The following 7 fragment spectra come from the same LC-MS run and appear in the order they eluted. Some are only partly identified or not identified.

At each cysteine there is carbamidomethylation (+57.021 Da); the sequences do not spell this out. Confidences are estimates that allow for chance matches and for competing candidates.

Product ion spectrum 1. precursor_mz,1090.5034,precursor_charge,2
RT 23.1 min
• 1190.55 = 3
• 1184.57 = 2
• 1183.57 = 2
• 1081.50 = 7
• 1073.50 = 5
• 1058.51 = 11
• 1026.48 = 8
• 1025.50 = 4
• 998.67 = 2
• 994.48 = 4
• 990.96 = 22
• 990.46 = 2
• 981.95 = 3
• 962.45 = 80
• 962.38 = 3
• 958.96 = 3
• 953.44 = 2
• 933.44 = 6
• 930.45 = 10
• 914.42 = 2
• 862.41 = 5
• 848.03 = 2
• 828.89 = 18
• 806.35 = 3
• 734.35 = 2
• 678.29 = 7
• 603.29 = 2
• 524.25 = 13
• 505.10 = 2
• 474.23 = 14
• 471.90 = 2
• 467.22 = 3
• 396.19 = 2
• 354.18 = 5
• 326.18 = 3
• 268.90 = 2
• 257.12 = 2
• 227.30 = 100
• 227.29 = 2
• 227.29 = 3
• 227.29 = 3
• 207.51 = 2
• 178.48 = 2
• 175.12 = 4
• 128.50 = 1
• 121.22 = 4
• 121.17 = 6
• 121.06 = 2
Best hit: GAAGPP(ox)GPP(ox)GAAGTP(ox)GLQGM(ox)P(ox)GER
P(correct): 0.75
Not ruled out: none
What each peak is: y20^2 (962.45), y21^2 (990.96), y17^2 (828.89), y4 (474.23), b7 (524.25), parent-64^2 (1058.51), y20-64^2 (930.45), y22^2 (1026.48), y6 (678.29), parent-18^2 (1081.50), b12 (933.44), b14-18 (1073.50), b11 (862.41), b5 (354.18), y10-64 (1025.50), y22-64^2 (994.48), y1 (175.12), y11 (1190.55), y21-64^2 (958.96), b6 (467.22), y7 (806.35), a5 (326.18), y21-18^2 (981.95), b13 (990.46), b9 (734.35), y12-64 13C (1184.57), y20-18^2 (953.44), b4 (257.12), y12-64 (1183.57), b8-18 (603.29)

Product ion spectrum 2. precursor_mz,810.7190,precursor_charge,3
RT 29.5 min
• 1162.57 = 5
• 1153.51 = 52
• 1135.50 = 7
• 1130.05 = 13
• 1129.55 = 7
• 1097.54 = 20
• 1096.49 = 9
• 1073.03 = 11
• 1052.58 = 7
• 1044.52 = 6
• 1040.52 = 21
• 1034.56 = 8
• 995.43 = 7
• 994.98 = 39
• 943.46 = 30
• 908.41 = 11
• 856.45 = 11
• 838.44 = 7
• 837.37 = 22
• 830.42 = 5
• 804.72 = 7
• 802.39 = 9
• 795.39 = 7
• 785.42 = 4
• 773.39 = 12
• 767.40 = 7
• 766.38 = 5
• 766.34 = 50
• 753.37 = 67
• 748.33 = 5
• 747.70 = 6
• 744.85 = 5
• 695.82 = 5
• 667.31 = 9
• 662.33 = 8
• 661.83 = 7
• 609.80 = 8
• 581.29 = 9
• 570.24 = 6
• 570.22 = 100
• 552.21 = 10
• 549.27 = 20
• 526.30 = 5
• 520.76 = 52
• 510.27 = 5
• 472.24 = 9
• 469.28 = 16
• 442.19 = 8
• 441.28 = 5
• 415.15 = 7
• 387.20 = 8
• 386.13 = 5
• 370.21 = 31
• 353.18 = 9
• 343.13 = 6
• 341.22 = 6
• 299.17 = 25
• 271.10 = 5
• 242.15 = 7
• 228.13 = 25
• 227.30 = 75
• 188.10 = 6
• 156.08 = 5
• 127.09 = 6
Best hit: GDP(ox)GVGERGPP(ox)GPQGPP(ox)GPP(ox)GPSFR
P(correct): 0.30
Not ruled out: none
What each peak is: y23^3 (753.37), y10^2 (520.76), y20^2 (994.98), y9 (943.46), y10 (1040.52), y11 (1097.54), y11^2 (549.27), y23^2 13C (1130.05), y7 (773.39), y22^2 (1073.03), y9^2 (472.24), b14^2 (667.31), b5 (442.19), y7^2 (387.20), y13^2 13C (662.33), y23^2 (1129.55), parent-18^3 (804.72), y13^2 (661.83), y16^2 (795.39), y21^2 (1044.52), b4 (343.13), b15^2 (695.82), y8 (830.42)

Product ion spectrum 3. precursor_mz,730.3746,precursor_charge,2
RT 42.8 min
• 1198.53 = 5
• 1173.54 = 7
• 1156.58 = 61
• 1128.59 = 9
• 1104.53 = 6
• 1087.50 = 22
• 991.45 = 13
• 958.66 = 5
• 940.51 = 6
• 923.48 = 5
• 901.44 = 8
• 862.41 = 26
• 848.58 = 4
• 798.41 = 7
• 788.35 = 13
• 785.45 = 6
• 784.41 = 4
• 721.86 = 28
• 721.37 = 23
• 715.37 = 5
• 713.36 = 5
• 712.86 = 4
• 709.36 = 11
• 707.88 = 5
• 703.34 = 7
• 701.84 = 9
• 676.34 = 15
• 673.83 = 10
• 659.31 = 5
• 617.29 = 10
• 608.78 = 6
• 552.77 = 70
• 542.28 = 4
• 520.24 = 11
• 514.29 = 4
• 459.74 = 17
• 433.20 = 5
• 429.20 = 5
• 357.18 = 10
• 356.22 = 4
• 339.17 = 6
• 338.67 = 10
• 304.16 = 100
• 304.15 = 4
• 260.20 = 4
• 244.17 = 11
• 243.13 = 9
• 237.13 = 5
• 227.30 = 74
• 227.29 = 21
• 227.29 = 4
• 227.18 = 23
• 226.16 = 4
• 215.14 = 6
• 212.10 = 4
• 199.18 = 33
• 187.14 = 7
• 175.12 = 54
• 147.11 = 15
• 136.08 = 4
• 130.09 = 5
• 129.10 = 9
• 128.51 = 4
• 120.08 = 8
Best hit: ILEGELERSEER
P(correct): 0.99
Not ruled out: none
Modified residues: none
Calculated mass: 1458.7314 Da
Precursor error: +2.2 ppm
Share of listed intensity explained: 64%
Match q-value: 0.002
Species: Homo sapiens
What each peak is: y2 (304.16), y9^2 (552.77), b10 (1156.58), y1 (175.12), a2 (199.18), parent-17^2 (721.86), parent-18^2 (721.37), b2 (227.18), y9-17 (1087.50), y7^2 (459.74), y5 (676.34), y6-17 (788.35), y4 (520.24), y10^2 (617.29), y11^2 (673.83), internal LE (243.13), a10 (1128.59), y7-17 (901.44), internal LE-28 (215.14), b8 (940.51), y10-17^2 (608.78), y9 (1104.53), b8-17 (923.48), internal LEGE (429.20), y3 (433.20), y5-17 (659.31), b3 (356.22), b7 (784.41), a5 (514.29), b5 (542.28)

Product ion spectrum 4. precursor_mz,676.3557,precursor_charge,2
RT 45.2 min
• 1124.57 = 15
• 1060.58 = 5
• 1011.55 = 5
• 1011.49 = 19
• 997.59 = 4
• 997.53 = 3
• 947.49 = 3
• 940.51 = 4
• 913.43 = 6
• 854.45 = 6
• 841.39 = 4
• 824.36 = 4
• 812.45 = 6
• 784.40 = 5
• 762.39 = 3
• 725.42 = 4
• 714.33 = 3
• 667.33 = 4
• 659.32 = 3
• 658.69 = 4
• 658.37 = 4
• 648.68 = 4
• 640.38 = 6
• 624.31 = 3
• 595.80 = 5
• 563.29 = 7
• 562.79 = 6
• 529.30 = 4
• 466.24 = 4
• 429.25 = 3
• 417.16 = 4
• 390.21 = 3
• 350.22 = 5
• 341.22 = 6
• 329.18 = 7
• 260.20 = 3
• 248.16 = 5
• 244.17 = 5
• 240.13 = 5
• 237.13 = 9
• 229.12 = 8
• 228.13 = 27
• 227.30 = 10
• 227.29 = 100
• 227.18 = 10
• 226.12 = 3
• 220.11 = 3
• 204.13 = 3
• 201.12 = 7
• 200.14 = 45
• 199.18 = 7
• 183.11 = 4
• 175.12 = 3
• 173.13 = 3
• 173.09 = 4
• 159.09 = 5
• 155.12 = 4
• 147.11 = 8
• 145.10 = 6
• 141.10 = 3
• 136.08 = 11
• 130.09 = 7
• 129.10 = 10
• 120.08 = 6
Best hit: NIIGLQM(ox)GTNKF
P(correct): 0.50
Not ruled out: none
What each peak is: a2 (200.14), b2 (228.13), y9 (1011.49), y10 (1124.57), y10^2 13C (563.29), b3 (341.22), Imm-F (120.08), y10^2 (562.79), y10-64 (1060.58), y7 (841.39), y7-17 (824.36), y9-64 (947.49), y3-18 (390.21)

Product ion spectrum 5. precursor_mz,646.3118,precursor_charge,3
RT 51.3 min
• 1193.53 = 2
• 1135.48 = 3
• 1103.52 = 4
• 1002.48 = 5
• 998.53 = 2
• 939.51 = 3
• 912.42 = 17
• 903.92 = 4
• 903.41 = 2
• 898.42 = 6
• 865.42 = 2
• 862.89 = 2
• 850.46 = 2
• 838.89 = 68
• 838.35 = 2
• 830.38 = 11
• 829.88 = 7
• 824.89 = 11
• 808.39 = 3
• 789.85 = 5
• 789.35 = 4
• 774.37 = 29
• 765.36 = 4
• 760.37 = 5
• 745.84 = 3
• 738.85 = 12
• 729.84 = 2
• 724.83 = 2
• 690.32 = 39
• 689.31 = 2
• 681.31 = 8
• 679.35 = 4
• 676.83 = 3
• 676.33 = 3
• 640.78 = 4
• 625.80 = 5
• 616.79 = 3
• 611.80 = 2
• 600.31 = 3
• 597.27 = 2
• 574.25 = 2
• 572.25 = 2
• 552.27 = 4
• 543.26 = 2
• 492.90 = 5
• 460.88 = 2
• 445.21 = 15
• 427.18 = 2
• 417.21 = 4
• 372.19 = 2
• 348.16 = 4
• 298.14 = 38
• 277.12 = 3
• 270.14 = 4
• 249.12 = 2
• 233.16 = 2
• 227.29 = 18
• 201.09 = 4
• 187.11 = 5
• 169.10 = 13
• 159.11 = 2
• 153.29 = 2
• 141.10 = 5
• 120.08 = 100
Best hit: WTEIEDSHTLVTVM(ox)MK with an M+1 precursor
P(correct): 0.15
Not ruled out: WTEIEDSHTLVTVMM(ox)K with an M+1 precursor (confidence 0.10)
The site of the modification is ambiguous.
What each peak is under the best match: y14^2 (824.89), b14^2 13C (830.38), b14^2 (829.88), y13^2 (760.37)

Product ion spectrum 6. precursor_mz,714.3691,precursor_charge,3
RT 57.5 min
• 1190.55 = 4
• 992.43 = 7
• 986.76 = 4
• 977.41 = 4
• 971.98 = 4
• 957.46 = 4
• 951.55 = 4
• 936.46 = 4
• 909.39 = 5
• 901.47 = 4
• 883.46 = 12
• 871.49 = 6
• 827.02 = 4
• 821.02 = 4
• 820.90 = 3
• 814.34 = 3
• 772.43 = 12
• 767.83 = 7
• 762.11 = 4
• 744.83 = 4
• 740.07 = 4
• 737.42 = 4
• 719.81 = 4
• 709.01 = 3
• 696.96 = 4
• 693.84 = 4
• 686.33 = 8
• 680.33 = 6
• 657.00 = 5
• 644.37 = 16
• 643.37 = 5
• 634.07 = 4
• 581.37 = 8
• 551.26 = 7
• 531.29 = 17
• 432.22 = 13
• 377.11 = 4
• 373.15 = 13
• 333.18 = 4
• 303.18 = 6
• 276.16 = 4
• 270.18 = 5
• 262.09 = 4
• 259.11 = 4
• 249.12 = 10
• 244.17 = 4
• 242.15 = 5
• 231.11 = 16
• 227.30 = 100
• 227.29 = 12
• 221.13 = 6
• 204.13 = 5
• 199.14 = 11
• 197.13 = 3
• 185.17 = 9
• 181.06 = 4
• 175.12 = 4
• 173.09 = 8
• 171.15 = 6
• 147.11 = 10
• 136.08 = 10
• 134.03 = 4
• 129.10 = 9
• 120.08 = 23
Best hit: VVAPTISSPVCQ(deam)EQLVEAGR
P(correct): 0.99
Not ruled out: none
Modified residues: deamidation on Q12
Calculated mass: 2140.0834 Da
Precursor error: +1.0 ppm
Share of listed intensity explained: 26%
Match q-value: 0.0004
Species: Homo sapiens
What each peak is: y5 (531.29), y6 (644.37), y4 (432.22), y7 (772.43), y8-18 (883.46), b2 (199.14), b6 (581.37), y3 (303.18), a2 (171.15), b3 (270.18), b8-18 (737.42), y8 (901.47), y18^2 (971.98), y12^2 (693.84), y10 (1190.55), y17^2 (936.46), y1 (175.12), b10 (951.55)

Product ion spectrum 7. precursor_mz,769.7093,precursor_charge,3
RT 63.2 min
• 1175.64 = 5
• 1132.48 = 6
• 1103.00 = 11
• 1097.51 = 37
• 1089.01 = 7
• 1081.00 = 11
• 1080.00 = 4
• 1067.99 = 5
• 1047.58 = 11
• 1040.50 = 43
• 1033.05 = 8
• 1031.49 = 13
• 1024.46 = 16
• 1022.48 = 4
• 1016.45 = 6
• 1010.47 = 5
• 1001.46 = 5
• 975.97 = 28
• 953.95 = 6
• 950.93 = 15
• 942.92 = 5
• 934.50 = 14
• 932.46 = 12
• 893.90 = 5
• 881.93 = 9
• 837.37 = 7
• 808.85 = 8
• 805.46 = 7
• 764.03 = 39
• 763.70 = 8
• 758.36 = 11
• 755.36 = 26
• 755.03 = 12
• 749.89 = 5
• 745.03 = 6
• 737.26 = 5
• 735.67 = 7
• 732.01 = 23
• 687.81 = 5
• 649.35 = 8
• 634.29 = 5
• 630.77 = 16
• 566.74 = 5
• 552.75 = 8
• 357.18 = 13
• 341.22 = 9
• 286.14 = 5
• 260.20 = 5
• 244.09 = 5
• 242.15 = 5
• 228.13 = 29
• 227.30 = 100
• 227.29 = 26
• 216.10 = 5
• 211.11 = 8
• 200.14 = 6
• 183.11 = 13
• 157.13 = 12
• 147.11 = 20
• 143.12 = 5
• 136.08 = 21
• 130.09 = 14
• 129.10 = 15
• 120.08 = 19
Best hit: not identified

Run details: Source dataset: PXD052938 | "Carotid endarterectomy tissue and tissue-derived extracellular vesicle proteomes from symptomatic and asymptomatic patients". Sample species: Homo sapiens. Carotid endarterectomy specimens from symptomatic and asymptomatic patients were dissected into the maximally diseased plaque zone and adjacent marginal zones. Extracellular vesicles were isolated from each region and profiled by label-free proteomics alongside a subset of intact tissues. The aim is to see how the plaque vesicle proteome differs by symptom status and tissue region. Tissue was pulverised and extracted in RIPA buffer. EVs were isolated by collagenase digestion, size exclusion chromatography and density gradient ultracentrifugation. Digestion used the PreOmics iST kit (Lys-C/trypsin). Label-free LC-MS/MS was run on an Orbitrap Exploris 480. The peptides result from digestion with trypsin. Fragment spectra were generated by HCD and measured on Orbitrap Exploris 480.